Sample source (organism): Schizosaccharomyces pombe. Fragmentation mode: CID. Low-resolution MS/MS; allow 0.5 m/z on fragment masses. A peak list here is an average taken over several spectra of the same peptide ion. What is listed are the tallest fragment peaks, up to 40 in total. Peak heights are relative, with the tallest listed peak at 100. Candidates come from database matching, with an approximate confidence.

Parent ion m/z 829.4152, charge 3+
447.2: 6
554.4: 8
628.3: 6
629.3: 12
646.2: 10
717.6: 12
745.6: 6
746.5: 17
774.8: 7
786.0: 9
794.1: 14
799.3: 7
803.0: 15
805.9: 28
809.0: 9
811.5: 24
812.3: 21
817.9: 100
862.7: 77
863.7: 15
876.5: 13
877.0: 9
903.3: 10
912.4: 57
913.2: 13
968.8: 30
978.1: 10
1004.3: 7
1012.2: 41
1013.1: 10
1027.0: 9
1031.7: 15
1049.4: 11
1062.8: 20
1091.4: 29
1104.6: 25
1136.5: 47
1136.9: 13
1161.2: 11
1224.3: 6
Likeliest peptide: QSFTSLVNSYQSISNLYHELR
Confidence in the match: near certain
Close rivals: none
Backbone bonds with an ion: 11 of 20; Protein: Sporulation-specific protein 15 (spo15, Q10411)
Fragment matches: 447.2 b4-NH3, 554.4 y4, 628.3 b11 2+, 646.2 y16 3+ or b6-H2O, 717.6 y5, 805.9 y13 2+, 862.7 y14 2+, 876.5 b16-H2O 2+, 912.4 y15 2+, 968.8 y16 2+, 1012.2 y17 2+, 1031.7 y8, 1062.8 y18 2+, 1136.5 y19 2+